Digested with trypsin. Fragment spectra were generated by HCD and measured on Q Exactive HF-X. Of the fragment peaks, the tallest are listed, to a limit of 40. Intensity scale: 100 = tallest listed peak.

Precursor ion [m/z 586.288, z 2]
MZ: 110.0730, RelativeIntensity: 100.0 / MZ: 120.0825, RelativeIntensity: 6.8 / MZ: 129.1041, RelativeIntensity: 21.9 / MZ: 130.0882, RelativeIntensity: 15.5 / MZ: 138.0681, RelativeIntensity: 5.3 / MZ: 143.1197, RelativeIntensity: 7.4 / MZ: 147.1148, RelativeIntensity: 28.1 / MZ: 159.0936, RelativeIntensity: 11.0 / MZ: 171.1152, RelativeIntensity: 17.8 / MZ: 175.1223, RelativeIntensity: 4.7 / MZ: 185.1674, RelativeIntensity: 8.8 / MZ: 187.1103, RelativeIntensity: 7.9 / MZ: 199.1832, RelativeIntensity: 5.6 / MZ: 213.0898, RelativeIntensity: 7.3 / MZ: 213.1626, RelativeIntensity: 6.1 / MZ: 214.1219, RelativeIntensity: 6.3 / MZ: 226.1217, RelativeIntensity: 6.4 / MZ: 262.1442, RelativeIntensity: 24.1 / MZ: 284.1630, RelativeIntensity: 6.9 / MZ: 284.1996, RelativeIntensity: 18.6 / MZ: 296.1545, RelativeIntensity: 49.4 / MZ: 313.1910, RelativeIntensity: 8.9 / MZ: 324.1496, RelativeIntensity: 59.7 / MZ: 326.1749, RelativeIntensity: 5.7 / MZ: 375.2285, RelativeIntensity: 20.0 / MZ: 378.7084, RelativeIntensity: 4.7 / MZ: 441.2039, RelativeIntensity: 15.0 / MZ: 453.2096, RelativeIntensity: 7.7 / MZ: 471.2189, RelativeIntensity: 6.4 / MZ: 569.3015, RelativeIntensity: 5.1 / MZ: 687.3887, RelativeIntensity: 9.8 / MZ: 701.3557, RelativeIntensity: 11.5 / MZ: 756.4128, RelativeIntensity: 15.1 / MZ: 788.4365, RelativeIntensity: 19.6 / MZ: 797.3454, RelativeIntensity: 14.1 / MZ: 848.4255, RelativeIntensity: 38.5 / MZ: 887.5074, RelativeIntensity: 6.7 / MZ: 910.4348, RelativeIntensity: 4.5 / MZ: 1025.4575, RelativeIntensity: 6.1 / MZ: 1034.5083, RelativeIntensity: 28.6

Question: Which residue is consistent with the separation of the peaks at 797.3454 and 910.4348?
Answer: Measured gap 113.0894 versus residue mass 113.0841: a match to leucine or isoleucine (L/I).

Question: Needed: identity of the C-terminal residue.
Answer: That is lysine (K).

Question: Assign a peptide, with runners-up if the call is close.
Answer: HWFNPDLDK (99%)

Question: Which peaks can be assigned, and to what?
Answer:
immonium H 110.0730
immonium F 120.0825
y_1-H2O 129.1041
y_1-NH3 130.0882
y_1 147.1148
immonium W 159.0936
internal-PD 213.0898
y_2 262.1442
a_2 296.1545
b_2 324.1496
internal-PDL 326.1749
y_3 375.2285
internal-PDLD 441.2039
b_3-H2O 453.2096
b_3 471.2189
y_5-H2O 569.3015
y_6 701.3557
b_6 797.3454
y_7 848.4255
b_7 910.4348
b_8 1025.4575
y_8 1034.5083
Likely co-fragmented peptide: VALVTGAGQGIGK [z=2] - b_2 171.1152, b_3 284.1996, y_8 687.3887, y_9 788.4365, y_10 887.5074